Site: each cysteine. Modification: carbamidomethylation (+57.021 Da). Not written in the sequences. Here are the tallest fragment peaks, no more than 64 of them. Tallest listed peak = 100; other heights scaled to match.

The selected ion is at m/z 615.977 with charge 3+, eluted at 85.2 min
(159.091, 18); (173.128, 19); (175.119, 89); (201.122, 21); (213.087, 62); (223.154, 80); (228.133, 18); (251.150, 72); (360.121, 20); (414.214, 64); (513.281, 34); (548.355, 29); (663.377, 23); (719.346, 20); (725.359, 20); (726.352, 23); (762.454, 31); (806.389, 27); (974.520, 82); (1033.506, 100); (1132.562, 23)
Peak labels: 175.119 y1 | 548.355 y4 | 663.377 y5 | 762.454 y6 | 974.520 y8 | 251.150 b2 | 414.214 b3 | 513.281 b4 | 725.359 b6 | 223.154 a2 | 213.087 internal PD | 360.121 internal PDM[Oxidation]
What it could be:
- HLYVPDM[Oxidation]PDVDLFLR	99%
PTMs: oxidation on M7 | Elemental formula: C85H128N20O24S | Bonds covered: 9 of 14

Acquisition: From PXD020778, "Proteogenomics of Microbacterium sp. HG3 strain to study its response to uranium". Organism of origin: Microbacterium sp. Sample details: strain: HG3. The protease used was trypsin. The instrument was Q Exactive HF.